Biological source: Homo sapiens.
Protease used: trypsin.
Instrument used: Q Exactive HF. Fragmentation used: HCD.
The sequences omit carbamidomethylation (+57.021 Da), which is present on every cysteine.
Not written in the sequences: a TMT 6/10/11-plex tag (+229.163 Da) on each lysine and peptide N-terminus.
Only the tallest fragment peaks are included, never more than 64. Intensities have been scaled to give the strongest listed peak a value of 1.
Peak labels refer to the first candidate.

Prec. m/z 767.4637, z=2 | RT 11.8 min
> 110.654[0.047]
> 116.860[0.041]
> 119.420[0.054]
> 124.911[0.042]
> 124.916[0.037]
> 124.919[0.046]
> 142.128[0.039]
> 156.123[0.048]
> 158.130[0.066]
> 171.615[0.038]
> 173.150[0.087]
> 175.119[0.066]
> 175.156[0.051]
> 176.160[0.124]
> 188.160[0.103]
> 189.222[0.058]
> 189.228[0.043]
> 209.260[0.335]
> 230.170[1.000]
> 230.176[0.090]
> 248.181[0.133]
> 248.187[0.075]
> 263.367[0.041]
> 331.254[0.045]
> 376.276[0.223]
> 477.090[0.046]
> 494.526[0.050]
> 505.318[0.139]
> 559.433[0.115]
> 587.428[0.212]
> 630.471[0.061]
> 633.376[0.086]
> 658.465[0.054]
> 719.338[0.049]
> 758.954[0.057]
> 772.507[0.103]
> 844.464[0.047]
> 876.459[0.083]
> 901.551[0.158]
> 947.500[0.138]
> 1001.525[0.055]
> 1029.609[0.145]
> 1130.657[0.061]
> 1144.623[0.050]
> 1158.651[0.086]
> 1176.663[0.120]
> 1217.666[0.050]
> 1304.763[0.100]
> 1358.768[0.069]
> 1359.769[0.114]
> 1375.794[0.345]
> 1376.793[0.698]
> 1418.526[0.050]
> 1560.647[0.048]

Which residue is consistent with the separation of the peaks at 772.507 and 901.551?
Delta = 129.044; match: glutamate (E) (residue mass 129.043).

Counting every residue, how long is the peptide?
Residue count: 7.

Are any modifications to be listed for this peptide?
Nope.

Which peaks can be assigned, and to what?
ion	m/z
cleaved tag	230.170
y1	376.276
y2	505.318
a1	559.433
b1	587.428
a2	630.471
y3	633.376
b2	658.465
precursor-NH3^2	758.954
b3	772.507
y5	876.459
b4	901.551
y6	947.500
b5	1029.609
a6	1130.657
b6	1158.651

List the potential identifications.
KANEQEK
Estimated probability: 99%